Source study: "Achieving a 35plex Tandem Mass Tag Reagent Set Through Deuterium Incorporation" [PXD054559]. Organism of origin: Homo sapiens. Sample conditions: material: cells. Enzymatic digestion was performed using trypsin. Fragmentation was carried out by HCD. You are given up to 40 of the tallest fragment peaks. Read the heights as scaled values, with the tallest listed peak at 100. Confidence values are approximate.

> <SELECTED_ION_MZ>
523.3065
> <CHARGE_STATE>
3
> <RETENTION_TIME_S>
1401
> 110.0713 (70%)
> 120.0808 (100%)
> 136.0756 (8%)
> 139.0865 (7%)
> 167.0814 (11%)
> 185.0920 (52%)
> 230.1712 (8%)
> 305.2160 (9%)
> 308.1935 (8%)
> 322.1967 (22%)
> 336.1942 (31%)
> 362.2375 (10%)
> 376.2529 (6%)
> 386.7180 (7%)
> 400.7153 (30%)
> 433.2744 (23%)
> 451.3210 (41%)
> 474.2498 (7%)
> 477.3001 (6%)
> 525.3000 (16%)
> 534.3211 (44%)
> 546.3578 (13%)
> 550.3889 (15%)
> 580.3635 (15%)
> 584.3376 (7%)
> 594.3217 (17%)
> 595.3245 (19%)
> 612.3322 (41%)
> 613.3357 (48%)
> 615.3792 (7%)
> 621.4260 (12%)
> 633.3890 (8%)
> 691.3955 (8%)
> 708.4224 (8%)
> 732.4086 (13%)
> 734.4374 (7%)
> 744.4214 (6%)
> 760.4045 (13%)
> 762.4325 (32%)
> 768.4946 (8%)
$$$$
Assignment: (tmtpro)-ATGHEFAVK(tmtpro)
Conf.: very strong
Also possible: none
PTMs: a TMTpro tag on the N-terminus and a TMTpro tag on K9; Molecular formula: C59[13C]14H116N14[15N]4O19; Calculated mass: 1566.9015 Da; Precursor error: -2.5 ppm; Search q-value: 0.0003; Species: Homo sapiens; Measured neutral mass: 1566.898 Da; Order not shown by the fragments: none
Interpreted peaks:
| m/z | ion |
|---|---|
| 110.07 | immonium H |
| 120.08 | immonium F |
| 305.22 | intact tag |
| 336.19 | b4++ |
| 376.25 | b1 |
| 400.72 | b5++ |
| 451.32 | y1 |
| 474.25 | b6++ |
| 477.30 | b2 |
| 534.32 | b3 |
| 550.39 | y2 |
| 621.43 | y3 |
| 768.49 | y4 |